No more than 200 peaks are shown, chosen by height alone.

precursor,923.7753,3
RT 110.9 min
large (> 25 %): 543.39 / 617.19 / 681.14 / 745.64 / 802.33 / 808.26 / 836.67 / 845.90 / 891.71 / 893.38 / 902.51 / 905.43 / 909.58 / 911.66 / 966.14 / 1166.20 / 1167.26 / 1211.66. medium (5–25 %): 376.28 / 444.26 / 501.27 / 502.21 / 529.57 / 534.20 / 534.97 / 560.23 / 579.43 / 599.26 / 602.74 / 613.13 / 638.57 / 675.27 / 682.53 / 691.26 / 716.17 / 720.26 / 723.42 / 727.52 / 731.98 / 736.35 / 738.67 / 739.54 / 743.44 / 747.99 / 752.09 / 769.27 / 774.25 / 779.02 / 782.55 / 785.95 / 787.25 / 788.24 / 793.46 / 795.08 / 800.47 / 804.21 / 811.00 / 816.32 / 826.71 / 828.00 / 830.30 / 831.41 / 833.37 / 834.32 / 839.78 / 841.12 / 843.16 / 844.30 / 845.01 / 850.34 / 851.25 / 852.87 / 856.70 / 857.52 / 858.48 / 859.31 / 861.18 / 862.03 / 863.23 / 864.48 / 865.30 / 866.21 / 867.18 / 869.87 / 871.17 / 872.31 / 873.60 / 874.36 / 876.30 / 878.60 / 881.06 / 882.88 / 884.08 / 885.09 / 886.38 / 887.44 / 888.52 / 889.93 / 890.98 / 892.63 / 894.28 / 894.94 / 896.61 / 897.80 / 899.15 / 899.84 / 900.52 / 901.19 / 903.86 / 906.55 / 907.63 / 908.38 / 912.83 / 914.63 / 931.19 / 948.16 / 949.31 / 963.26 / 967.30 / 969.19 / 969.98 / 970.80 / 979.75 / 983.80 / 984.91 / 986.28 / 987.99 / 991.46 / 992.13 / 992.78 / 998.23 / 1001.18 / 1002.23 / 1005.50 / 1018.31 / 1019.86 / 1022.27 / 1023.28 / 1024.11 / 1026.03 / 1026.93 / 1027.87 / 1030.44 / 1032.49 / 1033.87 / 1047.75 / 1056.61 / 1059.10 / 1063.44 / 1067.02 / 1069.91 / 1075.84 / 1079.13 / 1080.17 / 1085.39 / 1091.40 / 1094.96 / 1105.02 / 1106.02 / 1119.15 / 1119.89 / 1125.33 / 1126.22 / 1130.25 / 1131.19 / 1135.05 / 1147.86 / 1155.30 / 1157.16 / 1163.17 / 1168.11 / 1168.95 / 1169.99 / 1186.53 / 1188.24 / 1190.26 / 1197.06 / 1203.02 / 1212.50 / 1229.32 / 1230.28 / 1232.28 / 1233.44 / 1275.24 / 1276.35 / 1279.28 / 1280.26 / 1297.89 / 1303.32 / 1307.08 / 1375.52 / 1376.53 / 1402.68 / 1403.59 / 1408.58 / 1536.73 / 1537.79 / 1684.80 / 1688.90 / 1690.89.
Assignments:
501.27,b(3)
543.39,b(8)²⁺ or y(4)-NH3
560.23,y(4)
675.27,y(5)
681.14,b(10)²⁺
745.64,b(11)²⁺
802.33,b(12)²⁺
845.90,b(13)²⁺
893.38,b(14)-H2O²⁺
902.51,b(14)²⁺
911.66,y(14)²⁺
966.14,y(7)
967.30,y(7)+i
1085.39,b(8)
1135.05,y(18)²⁺
1166.20,y(9)
1167.26,y(9)+i
1408.58,y(11)
1537.79,y(12)
1684.80,y(13)
1690.89,b(13)
Ranked matches: {"(tmt)-GVDC(cam)LSSHFQ(deam)ELSIYQDQEQR": "85%", "(tmt)-GVDC(cam)LSSHFQELSIYQDQEQR with an M+1 precursor": "5%"}
Either deamidation, or the instrument picked a heavier isotope.
Formula: C115[13C]4H182N31[15N]O42S; Precursor mass error: +4.5 ppm; Share of listed intensity explained: 23%; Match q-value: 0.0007; Protein: Double-stranded RNA-specific adenosine deaminase (ADAR, P55265); Position in protein: 122-142

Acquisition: Sampled organism(s): Homo sapiens. Sample details: run type: fraction series; material: hiPSC-derived pancreatic endocrine cells and adult pancreatic islets (mixed in TMT pool); extract: basic pH reversed-phase peptide fraction. Protein cleavage by trypsin. The fragmentation method was CID, and the measurements were made on Orbitrap Fusion. Fragment m/z values are accurate only to about 0.5.